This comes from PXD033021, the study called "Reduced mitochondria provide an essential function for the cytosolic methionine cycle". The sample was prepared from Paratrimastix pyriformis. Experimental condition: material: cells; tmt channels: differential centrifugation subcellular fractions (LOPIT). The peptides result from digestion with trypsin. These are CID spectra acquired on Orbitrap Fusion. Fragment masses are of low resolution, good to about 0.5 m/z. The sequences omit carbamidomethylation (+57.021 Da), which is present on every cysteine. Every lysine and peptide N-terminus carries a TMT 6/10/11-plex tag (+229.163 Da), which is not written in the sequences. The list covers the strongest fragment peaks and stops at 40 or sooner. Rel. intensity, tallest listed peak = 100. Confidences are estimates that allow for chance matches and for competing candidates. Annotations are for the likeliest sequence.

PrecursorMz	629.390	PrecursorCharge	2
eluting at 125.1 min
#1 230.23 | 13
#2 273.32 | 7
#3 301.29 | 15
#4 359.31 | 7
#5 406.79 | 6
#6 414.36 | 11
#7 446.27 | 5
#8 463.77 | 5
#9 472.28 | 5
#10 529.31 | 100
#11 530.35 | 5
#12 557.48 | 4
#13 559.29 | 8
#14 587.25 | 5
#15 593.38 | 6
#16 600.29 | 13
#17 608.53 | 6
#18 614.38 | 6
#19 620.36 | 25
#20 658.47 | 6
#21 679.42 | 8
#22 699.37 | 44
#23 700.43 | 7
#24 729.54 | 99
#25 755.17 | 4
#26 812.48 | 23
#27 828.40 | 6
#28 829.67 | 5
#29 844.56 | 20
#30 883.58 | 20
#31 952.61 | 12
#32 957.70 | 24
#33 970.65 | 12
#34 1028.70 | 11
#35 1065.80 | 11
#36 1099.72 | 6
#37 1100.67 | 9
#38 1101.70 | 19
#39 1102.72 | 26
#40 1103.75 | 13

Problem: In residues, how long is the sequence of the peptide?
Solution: 10 amino acid residues.

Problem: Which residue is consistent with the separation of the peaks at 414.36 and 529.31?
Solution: Peak-to-peak difference 114.95; matches aspartate (D), residue mass 115.03.

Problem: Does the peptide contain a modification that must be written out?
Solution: No.

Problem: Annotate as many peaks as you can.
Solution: 529.31 -> b3; 729.54 -> y7; 699.37 -> b5; 620.36 -> parent-H2O++; 957.70 -> y9; 812.48 -> b6; 883.58 -> b7; 844.56 -> y8; 301.29 -> b1; 600.29 -> b4; 952.61 -> b8-H2O; 970.65 -> b8; 414.36 -> b2; 1065.80 -> b9-H2O; 559.29 -> y5; 700.43 -> b5 isotope; 273.32 -> a1; 658.47 -> y6; 446.27 -> y4; 530.35 -> b3 isotope

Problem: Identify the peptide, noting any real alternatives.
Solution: ALDAVIASLR (99%)